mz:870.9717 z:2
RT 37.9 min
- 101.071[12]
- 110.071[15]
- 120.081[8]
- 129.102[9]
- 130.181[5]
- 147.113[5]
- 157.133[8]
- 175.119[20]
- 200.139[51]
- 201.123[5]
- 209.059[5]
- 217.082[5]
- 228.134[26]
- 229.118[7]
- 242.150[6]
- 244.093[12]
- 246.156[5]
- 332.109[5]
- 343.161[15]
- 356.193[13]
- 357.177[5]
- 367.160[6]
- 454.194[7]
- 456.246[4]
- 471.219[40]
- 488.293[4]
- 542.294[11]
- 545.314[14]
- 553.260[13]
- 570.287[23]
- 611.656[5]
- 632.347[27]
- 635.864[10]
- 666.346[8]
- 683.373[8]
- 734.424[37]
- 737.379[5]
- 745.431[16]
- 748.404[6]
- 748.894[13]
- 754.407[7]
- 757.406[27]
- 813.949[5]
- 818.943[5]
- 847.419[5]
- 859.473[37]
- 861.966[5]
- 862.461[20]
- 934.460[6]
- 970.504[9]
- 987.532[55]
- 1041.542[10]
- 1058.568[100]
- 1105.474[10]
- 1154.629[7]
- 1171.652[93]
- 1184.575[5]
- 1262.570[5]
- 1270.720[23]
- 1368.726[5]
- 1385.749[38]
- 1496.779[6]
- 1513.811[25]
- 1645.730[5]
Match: NIQDVLAQNLSGGQKR
Estimated confidence: 0.99
Runners-up: -
Elemental formula: C72H125N25O25
Theoretical neutral mass: 1739.9278 Da
Precursor mass error: +0.6 ppm
Cleavages seen: 13 of 15
Protein: ABC-type organic anion transporter ABCA8 (ABCA8, O94911)
Position in protein: 608-623
Order taken from the database: G13-K15
Peak annotations: 101.071 -> imm(Q), 175.119 -> y1, 200.139 -> a2, 201.123 -> int(LS), 228.134 -> b2, 242.150 -> int(IQ), 244.093 -> int(QD), 343.161 -> int(QDV), 356.193 -> b3, 357.177 -> int(IQD), 454.194 -> b4-NH3, 456.246 -> int(IQDV), 471.219 -> b4, 488.293 -> y4, 542.294 -> a5, 545.314 -> y5, 553.260 -> b5-NH3, 570.287 -> b5, 632.347 -> y6, 635.864 -> y12++, 666.346 -> b6-NH3, 683.373 -> b6, 737.379 -> b7-NH3, 745.431 -> y7, 748.404 -> y14-H2O++, 748.894 -> y14-NH3++, 754.407 -> b7, 757.406 -> y14++, 813.949 -> y15++, 859.473 -> y8, 861.966 -> parent-H2O++, 862.461 -> parent-NH3++, 970.504 -> y9-NH3, 987.532 -> y9, 1041.542 -> y10-NH3, 1058.568 -> y10, 1154.629 -> y11-NH3, 1171.652 -> y11, 1270.720 -> y12, 1368.726 -> y13-NH3, 1385.749 -> y13, 1496.779 -> y14-NH3, 1513.811 -> y14

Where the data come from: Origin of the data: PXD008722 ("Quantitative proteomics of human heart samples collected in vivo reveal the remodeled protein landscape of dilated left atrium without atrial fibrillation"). The sample was obtained from Homo sapiens. Conditions of this sample: material: right atrium biopsy; clinical group: mitral valve regurgitation; fraction: 5. Protease: trypsin. Spectra were acquired by HCD fragmentation; the instrument was Q Exactive.